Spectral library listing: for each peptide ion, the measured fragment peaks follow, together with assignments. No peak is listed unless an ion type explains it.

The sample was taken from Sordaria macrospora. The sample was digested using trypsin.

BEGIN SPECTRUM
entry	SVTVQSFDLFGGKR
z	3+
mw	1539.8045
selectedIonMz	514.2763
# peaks
159.113 / 100 a2
1026.537 / 52 y9
173.128 / 46 int(VT-28)
564.325 / 31 y5
187.107 / 27 b2
1154.593 / 26 y10
417.258 / 26 y4
120.081 / 24 imm. F
792.436 / 23 y7
677.409 / 23 y6
939.505 / 22 y8
201.123 / 17 int(VT)
175.119 / 12 y1
270.145 / 10 b3-18
288.155 / 8 b3
569.291 / 7 y10-17^2
207.113 / 5 int(SF-28)
228.133 / 5 int(VQ)
350.134 / 5 int(SFD)
329.182 / 4 int(TVQ)
677.856 / 4 y12^2
577.798 / 4 y10^2
216.098 / 4 int(QS)
198.087 / 4 int(QS-18)
369.211 / 3 b4-18
360.236 / 3 y3
235.108 / 2 int(SF)
263.101 / 2 int(FD)
627.330 / 2 y11^2
183.113 / 2 int(VT-18)
470.258 / 1 y8^2
416.212 / 1 int(TVQS)
282.665 / 1 y5^2
478.193 / 1 int(QSFD)
END SPECTRUM
Posterior probability: 0.99